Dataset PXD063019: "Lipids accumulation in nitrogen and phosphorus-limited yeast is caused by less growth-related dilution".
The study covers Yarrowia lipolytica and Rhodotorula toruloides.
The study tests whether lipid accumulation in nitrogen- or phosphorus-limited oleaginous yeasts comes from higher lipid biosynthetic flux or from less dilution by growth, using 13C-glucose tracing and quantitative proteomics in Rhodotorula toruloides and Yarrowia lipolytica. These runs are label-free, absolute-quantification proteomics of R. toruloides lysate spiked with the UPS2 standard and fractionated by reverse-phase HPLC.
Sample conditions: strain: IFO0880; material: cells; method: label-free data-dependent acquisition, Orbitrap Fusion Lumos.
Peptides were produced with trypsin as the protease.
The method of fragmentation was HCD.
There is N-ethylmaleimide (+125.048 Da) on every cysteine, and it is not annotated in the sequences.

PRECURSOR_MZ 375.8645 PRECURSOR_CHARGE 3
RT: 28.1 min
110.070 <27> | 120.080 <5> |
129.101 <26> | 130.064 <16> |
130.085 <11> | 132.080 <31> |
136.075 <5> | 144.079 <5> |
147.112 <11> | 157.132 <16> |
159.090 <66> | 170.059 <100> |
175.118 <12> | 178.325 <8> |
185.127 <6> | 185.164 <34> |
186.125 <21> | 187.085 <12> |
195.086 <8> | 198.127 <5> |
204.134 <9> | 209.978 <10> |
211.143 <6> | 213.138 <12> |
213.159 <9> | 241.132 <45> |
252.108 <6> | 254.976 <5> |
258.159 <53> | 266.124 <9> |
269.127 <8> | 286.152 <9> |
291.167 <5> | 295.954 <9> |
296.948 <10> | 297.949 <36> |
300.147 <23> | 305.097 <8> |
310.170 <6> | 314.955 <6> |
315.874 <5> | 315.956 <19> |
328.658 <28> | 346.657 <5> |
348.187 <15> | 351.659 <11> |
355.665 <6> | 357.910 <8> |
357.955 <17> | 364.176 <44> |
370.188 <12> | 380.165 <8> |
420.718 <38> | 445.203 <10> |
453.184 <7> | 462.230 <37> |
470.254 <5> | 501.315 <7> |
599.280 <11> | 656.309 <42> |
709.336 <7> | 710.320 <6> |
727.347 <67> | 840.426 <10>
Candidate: WVLAGHNGSGK, almost certain, 99%
Modified residues: none
Elemental formula: C50H76N16O14
Theoretical neutral mass: 1124.5727 Da
Share of listed intensity explained: 58%
Bonds covered: 10 of 10
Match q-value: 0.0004
Measured neutral mass: 1124.572 Da
Interpreted peaks: imm. H (110.070) | y1-18 (129.101) | y1-17 (130.085) | y1 (147.112) | internal-LA-28 (157.132) | imm. W (159.090) | internal-LA (185.127) | internal-VL-28 (185.164) | internal-GH (195.086) | y2 (204.134) | internal-VL (213.159) | internal-HN (252.108) | a2 (258.159) | internal-AGH (266.124) | b2 (286.152) | y3 (291.167) | y6^2+ (300.147) | y7^2+ (328.658) | y4 (348.187) | y8-17^2+ (355.665) | y8^2+ (364.176) | p-17^3+ (370.188) | internal-AGHN (380.165) | y9^2+ (420.718) | y5-17 (445.203) | y5 (462.230) | y10^2+ (470.254) | y7 (656.309) | y8-18 (709.336) | y8-17 (710.320) | y8 (727.347) | y9 (840.426)